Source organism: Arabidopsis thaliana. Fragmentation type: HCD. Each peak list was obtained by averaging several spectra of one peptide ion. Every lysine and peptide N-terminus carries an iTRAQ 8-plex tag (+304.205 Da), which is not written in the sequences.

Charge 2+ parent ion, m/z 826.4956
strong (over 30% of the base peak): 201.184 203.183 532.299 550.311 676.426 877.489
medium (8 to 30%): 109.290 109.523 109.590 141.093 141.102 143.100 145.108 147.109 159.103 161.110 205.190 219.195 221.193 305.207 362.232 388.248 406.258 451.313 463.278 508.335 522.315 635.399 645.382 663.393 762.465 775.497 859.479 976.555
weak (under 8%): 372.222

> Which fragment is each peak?
451.313 y1; 508.335 y2; 676.426 y4; 775.497 y5; 388.248 y5^2+; 406.258 b1; 463.278 b2; 550.311 b3; 663.393 b4; 762.465 b5; 877.489 b6; 976.555 b7; 532.299 b3-H2O; 645.382 b4-H2O; 859.479 b6-H2O; 522.315 a3; 635.399 a4; 305.207 tag ion

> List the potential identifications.
TGSIVDVPAGK [99%]